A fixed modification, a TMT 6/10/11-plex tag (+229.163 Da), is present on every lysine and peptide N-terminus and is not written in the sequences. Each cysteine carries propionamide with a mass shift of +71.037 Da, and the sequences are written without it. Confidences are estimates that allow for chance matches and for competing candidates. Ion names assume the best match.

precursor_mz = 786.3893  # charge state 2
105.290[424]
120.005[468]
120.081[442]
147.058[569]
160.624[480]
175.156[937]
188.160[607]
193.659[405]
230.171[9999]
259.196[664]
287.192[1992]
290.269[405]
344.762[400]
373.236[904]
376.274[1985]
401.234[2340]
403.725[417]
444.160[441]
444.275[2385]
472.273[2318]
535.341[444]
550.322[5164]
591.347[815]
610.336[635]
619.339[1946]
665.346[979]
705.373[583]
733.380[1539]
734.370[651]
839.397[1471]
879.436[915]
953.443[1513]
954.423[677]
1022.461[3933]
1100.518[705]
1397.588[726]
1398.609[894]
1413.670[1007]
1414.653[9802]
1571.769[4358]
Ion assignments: y1 +K (376.274), y2 +C (550.322), y3 +D (665.346), y4 +C (839.397), y5 +N (953.443), y6 +F (1100.518), b1 +G (287.192), b2 +N (401.234), b3 +A (472.273), b4 +F (619.339), b5 +N (733.380), b7 +CD (1022.461), a1 (259.196), a2 (373.236), a3 (444.275), a4 (591.347), parent (1571.769), Imm-F (120.081), whole tag (230.171)
Proposed peptide: GNAFNCDCK
Match confidence: high, 99%
PTMs: only the fixed ones
Elemental formula: C60[13C]8H108N16[15N]2O20S2
Monoisotopic mass: 1570.7638 Da
Precursor error: +0.2 ppm
Source protein: Leucine-rich glioma-inactivated protein 1 (Lgi1, Q9JIA1)

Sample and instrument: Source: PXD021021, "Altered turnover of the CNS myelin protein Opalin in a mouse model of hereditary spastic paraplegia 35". Taxon: Mus musculus. Sample details: material: brain myelin; mixed conditions: wild type and FA2H knockout at 6, 13 and 17 months. Proteins were digested with trypsin. Data were collected on LTQ Orbitrap Velos. Processing: isotope clusters collapsed and converted to charge 1; other peaks left as measured.